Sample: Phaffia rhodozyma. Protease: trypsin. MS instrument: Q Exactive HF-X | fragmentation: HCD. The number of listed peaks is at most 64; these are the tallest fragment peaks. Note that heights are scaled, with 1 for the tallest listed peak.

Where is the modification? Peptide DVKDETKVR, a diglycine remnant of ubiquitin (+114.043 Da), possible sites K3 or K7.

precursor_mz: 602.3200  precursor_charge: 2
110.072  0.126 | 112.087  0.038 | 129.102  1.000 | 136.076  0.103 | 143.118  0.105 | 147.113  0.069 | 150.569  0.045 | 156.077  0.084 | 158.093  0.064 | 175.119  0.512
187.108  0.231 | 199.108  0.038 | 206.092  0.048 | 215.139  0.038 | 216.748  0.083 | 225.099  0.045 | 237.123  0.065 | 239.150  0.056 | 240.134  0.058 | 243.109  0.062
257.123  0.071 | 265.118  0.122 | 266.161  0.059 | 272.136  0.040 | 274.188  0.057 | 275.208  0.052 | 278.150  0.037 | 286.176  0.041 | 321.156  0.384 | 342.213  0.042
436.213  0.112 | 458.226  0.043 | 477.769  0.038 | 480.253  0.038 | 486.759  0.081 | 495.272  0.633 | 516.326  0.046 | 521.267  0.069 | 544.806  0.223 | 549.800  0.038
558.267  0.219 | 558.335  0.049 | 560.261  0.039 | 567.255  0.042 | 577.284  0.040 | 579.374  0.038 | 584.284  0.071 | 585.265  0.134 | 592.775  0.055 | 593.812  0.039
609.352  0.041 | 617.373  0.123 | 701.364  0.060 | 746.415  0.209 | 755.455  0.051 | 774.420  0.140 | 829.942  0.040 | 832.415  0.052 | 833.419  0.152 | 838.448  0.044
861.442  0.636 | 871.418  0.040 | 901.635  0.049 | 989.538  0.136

The ion evidence from y4 at 617.373, y5 at 746.415 and y6 at 861.442 matches a modified K7 and not a modification on K3. So it is K7: DVKDETK(+114.04)VR.

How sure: very strong
Fragment assignments:
y6: 861.442
y7^2: 495.272
y1: 175.119
a2: 187.108
y8^2: 544.806
y5: 746.415
y7: 989.538
y4: 617.373
y7-NH3^2: 486.759
y1-NH3: 158.093
y2: 274.188
y3: 516.326
b4: 458.226
precursor-NH3^2: 593.812
immonium R-NH3: 112.087